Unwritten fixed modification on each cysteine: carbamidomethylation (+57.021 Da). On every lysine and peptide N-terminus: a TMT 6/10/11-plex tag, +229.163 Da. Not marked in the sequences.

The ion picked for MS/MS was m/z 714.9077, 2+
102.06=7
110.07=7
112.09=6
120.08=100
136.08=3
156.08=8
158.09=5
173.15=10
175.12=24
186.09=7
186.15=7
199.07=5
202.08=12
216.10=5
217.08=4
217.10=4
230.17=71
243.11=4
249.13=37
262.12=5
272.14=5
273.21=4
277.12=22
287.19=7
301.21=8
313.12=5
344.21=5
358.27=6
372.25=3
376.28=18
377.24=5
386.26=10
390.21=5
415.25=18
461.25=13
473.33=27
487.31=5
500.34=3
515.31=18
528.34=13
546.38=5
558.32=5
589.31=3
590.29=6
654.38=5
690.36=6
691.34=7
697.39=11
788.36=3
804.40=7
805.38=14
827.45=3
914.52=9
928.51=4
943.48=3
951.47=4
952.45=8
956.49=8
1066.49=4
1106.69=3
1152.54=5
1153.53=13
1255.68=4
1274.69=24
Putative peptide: GVEPSQEPK [99%]
Modified residues: only the fixed ones
Elemental formula: C57[13C]8H107N13[15N]2O20
Calculated mass: 1427.8026 Da
Matched intensity: 28%
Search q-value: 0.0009
From protein: ABC-type transporter, permease component: LPT family (H16_A1173, Q0KCF7)
Order taken from the database: P4-Q6
Annotated peaks: tag ion at 230.17 | y2+ at 473.33 | y1+ at 376.28 | b3+ at 515.31 | b2+ at 386.26 | y6+ at 914.52 | b7+ at 956.49 | b1+ at 287.19 | immonium E at 102.06 | a2+ at 358.27 | a3+ at 487.31 | a7+ at 928.51 | b6+ at 827.45

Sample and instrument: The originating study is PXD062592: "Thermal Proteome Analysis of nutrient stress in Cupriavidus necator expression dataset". The sample was obtained from Cupriavidus necator H16. Sample conditions: strain: H16; material: cells. Enzymatic digestion was performed using trypsin. The instrument was Q Exactive. Fragments with a clear isotope pattern were recalculated as singly charged ions.